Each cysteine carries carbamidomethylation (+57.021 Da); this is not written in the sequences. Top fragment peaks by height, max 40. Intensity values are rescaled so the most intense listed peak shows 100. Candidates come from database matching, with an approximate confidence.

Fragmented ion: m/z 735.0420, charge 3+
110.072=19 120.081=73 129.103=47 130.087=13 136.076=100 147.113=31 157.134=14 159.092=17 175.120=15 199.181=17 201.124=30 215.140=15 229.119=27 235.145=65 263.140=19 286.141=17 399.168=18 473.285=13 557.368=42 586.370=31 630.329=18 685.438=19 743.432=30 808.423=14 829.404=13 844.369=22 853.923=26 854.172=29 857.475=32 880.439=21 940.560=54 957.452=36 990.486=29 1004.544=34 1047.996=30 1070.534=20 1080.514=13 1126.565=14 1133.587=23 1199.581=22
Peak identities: 147.11 = y1, 557.37 = y5, 743.43 = y7, 857.48 = y8, 1004.54 = y9, 1133.59 = y10, 844.37 = b7, 957.45 = b8, 1070.53 = b9, 1199.58 = b10, 129.10 = y1-H2O, 130.09 = y1-NH3, 215.14 = int TI, 120.08 = imm(F), 136.08 = imm(Y)
Putative peptide: KSTGFYCLLEFNGEPTIVK
Match probability: 99%
Calculated monoisotopic mass: 2202.1031 Da | Error: +0.5 ppm | Matched intensity: 48% | Backbone bonds with an ion: 8 of 18 | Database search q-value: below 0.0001 | Stretches of unproven order: K1-C7, G13-E14, P15-V18

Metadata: Sample conditions: organism: mouse cecal microbiota; treatment: 100% U-13C glucose labelling; medium: deoxygenated M9 medium with 0.3 g/L sodium thioglycolate; setting: anaerobic incubation. The peptides result from digestion with trypsin. The instrument in this experiment was Orbitrap Fusion Lumos; ions were fragmented by HCD.